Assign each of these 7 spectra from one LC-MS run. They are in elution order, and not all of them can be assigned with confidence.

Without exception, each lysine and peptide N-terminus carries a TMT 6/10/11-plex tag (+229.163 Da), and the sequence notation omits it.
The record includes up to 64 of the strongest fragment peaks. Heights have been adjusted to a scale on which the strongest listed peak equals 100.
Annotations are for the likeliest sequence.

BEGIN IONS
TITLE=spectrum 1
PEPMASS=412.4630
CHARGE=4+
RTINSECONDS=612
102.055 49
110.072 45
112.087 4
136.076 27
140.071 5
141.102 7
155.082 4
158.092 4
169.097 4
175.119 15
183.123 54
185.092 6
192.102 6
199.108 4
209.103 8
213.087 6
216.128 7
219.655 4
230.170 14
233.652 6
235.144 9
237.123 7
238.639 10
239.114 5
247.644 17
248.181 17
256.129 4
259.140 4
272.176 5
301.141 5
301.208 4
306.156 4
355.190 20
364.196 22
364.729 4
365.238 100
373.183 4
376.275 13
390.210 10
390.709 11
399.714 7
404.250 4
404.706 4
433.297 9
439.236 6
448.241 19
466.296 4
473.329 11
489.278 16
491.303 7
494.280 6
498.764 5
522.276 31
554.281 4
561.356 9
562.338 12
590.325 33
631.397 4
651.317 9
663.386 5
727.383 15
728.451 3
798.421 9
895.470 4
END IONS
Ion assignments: 175.12 is y1; 390.21 is y3; 489.28 is y4; 590.33 is y5; 727.38 is y6; 364.20 is y6++; 798.42 is y7; 399.71 is y7++; 895.47 is y8; 448.24 is y8++; 498.76 is y9++; 522.28 is b2; 651.32 is b3; 158.09 is y1-NH3; 259.14 is y2-NH3; 373.18 is y3-NH3; 355.19 is y6-H2O++; 390.71 is y7-H2O++; 439.24 is y8-H2O++; 554.28 is y10-H2O++; 365.24 is a1; 494.28 is a2; 141.10 is internal PA-CO; 169.10 is internal PA; 199.11 is internal TP; 209.10 is internal AH; 239.11 is internal HT; 306.16 is internal PAH; 102.06 is imm E; 110.07 is imm H; 112.09 is imm R-NH3; 136.08 is imm Y; 230.17 is cleaved tag
Assignment: YEETPAHTVNTR
Estimated confidence: 99%
Theoretical neutral mass: 1645.8263 Da | Explained intensity: 66%

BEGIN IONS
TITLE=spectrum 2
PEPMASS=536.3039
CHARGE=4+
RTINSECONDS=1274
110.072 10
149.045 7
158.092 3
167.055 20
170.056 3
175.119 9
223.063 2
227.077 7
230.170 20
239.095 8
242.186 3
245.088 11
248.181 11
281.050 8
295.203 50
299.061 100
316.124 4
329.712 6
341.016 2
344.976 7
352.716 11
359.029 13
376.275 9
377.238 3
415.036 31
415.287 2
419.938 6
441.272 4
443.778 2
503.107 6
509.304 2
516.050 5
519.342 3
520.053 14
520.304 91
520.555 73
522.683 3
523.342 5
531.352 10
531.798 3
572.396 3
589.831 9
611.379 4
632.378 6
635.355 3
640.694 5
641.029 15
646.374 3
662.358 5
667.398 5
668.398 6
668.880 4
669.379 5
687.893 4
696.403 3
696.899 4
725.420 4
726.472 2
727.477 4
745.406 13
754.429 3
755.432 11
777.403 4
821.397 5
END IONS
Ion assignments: 175.12 is y1; 295.20 is y3++; 352.72 is y4++; 441.27 is y7+++; 377.24 is b1; 821.40 is b5; 589.83 is b6++; 646.37 is b7++; 777.40 is b9++; 158.09 is y1-NH3; 520.30 is parent-CH4SO++++; 531.80 is parent-H2O++++; 230.17 is cleaved tag; 520.56 is parent-CH4SO++++ M+1
Assignment: FTNNDKIM[+15.9949]N[+0.9840]GKR
Estimated confidence: 60%
Alternatives: something else [40%]

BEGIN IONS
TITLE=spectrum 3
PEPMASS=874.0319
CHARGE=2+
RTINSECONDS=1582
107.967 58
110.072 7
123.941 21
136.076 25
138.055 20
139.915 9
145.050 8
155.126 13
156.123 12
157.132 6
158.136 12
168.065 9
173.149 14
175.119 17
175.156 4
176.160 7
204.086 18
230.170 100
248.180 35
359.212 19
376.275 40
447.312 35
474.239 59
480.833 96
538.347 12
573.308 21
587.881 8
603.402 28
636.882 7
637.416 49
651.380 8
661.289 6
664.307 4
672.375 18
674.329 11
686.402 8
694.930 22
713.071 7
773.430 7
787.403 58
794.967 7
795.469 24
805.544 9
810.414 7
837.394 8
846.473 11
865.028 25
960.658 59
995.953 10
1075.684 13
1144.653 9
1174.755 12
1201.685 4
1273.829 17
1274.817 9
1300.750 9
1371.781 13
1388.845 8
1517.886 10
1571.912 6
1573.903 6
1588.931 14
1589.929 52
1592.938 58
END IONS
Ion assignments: 376.28 is y1; 447.31 is y2; 603.40 is y4; 960.66 is y5; 480.83 is y5++; 1075.68 is y6; 538.35 is y6++; 1174.76 is y7; 587.88 is y7++; 1273.83 is y8; 637.42 is y8++; 1388.85 is y9; 694.93 is y9++; 359.21 is b1; 474.24 is b2; 573.31 is b3; 672.38 is b4; 787.40 is b5; 1144.65 is b6; 1201.69 is b7; 1300.75 is b8; 1371.78 is b9; 686.40 is b9++; 865.03 is parent-H2O++; 230.17 is cleaved tag
Assignment: EDVVDKGVAK
Estimated confidence: 99%
Theoretical neutral mass: 1746.0496 Da | Explained intensity: 56%

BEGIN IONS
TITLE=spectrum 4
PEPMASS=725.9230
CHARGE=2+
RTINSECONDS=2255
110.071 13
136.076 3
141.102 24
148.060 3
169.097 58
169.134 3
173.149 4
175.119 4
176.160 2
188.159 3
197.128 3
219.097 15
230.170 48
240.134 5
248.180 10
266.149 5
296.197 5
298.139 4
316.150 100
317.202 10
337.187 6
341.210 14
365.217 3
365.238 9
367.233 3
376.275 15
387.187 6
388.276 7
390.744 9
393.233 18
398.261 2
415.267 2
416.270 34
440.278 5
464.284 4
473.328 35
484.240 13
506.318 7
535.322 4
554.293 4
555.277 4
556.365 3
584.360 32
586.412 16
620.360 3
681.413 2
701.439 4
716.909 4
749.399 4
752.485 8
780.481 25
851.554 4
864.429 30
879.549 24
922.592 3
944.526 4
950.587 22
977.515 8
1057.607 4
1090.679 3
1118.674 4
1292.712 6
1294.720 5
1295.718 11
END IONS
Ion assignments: 376.28 is y1; 473.33 is y2; 586.41 is y3; 701.44 is y4; 944.53 is y6; 1057.61 is y7; 393.23 is b1; 506.32 is b2; 620.36 is b3; 749.40 is b4; 864.43 is b5; 977.52 is b6; 365.24 is a1; 716.91 is parent-NH3++; 136.08 is imm Y; 230.17 is cleaved tag
Assignment: YLNEDLPK with an M+1 precursor
Estimated confidence: 99%
Theoretical neutral mass: 1448.8281 Da | Explained intensity: 28%

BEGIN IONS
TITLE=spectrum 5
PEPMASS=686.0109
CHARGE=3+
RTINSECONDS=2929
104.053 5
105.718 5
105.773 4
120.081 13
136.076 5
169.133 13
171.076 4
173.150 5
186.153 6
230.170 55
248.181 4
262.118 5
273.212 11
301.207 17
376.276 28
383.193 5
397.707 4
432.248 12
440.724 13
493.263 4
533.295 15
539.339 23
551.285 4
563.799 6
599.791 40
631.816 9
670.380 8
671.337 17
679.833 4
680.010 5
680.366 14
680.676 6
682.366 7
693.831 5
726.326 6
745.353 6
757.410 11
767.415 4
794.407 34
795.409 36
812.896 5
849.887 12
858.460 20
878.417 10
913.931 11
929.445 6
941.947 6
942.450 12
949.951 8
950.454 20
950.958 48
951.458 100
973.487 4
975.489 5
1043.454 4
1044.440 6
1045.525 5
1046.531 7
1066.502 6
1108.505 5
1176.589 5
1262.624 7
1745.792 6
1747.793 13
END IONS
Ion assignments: 376.28 is y1; 539.34 is y2; 670.38 is y3; 757.41 is y4; 858.46 is y5; 1066.50 is y7; 1262.62 is y9; 631.82 is y9++; 812.90 is y12++; 878.42 is y13++; 301.21 is b1; 432.25 is b2; 533.30 is b3; 680.37 is b4; 794.41 is b5; 679.83 is y10-H2O++; 273.21 is a1; 680.01 is parent-H2O+++; 104.05 is imm M; 120.08 is imm F; 136.08 is imm Y; 230.17 is cleaved tag
Assignment: AMTFNPVADTSMYK plus a sodium ion in place of a proton (+21.982 Da), site not determined
Estimated confidence: 90%

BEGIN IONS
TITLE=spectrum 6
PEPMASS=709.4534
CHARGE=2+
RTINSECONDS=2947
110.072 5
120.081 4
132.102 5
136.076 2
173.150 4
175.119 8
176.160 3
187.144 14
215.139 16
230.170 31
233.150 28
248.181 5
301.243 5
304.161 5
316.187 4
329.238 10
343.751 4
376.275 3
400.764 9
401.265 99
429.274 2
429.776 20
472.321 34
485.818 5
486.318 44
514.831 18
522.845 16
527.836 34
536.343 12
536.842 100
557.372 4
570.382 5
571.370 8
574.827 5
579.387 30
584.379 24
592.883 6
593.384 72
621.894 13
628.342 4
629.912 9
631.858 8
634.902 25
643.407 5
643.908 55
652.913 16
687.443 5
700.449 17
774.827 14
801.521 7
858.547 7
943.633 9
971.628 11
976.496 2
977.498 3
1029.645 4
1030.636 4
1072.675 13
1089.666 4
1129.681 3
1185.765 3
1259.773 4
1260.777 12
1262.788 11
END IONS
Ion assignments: 132.10 is y1; 233.15 is y2; 1089.67 is y8; 329.24 is b1; 801.52 is b3; 858.55 is b4; 429.78 is b4++; 971.63 is b5; 486.32 is b5++; 1072.68 is b6; 536.84 is b6++; 1185.77 is b7; 593.38 is b7++; 643.91 is b8++; 215.14 is y2-H2O; 429.27 is y4-H2O; 527.84 is b6-H2O++; 584.38 is b7-H2O++; 634.90 is b8-H2O++; 301.24 is a1; 943.63 is a5; 700.45 is parent-H2O++; 316.19 is internal TLT; 230.17 is cleaved tag
Assignment: VKDGITLTL
Estimated confidence: 99%
Theoretical neutral mass: 1416.8958 Da | Explained intensity: 56%

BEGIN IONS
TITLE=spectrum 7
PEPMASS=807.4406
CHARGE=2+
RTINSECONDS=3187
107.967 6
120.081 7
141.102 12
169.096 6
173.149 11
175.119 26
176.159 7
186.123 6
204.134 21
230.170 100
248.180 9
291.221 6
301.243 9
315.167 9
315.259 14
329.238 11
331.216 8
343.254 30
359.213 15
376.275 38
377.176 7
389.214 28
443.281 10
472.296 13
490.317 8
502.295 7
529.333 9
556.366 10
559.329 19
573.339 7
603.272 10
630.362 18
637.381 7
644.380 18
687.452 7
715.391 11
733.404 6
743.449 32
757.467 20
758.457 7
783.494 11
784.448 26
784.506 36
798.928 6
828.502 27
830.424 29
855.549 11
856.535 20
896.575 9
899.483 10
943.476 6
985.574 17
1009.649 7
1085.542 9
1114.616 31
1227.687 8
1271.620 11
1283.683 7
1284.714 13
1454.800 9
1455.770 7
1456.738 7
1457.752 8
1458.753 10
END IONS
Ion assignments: 376.28 is y1; 490.32 is y2; 637.38 is y3; 784.45 is y4; 899.48 is y5; 1085.54 is y7; 1271.62 is y8; 343.25 is b1; 529.33 is b2; 715.39 is b4; 830.42 is b5; 315.26 is a1; 798.93 is parent-NH3++; 120.08 is imm F; 230.17 is cleaved tag
Assignment: LWGEN[+0.9840]FFNK
Estimated confidence: 99%
Theoretical neutral mass: 1612.8655 Da | Explained intensity: 33%

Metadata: Taxonomy: Eriocheir sinensis. Proteome profiling of the androgenic gland of the Chinese mitten crab, part of a genome project that combined multiple omics to study sexual development. Androgenic gland samples from three crabs were analysed with no experimental groups. Sample details: material: androgenic gland. Proteolysis: trypsin. The instrument was Q Exactive HF, and the fragmentation method was HCD.